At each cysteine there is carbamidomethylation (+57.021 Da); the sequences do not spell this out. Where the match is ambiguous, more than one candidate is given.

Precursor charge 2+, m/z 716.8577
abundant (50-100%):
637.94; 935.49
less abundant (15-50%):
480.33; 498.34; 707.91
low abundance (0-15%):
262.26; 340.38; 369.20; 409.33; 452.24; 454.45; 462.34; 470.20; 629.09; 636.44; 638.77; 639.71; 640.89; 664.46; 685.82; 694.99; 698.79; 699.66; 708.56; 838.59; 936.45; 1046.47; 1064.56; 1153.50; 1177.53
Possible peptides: {"GTPLEPSDQVFSR": 0.99}
Monoisotopic mass: 1431.6994 Da | Error: +1.0 ppm | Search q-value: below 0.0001 | Precursor neutral mass: 1431.701 Da | Order taken from the database: G1-T2, P6-D8, Q9-V10, F11-R13
Peak identities:
409.33 y3
636.44 y5
935.49 y8
1064.56 y9
1177.53 y10
637.94 y11 2+
498.34 b5
480.33 b5-H2O
707.91 p-H2O 2+
936.45 y8 isotope

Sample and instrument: The origin of the sample is Verticillium longisporum. Experimental condition: strain: Vl43; material: culture supernatant (exoproteome); medium: simulated xylem medium; time: 4 days in test medium after 4 days pre-culture. Enzyme: trypsin. Run on LTQ Orbitrap Velos, fragmented with CID. The fragment scans are low resolution (about ±0.5 m/z).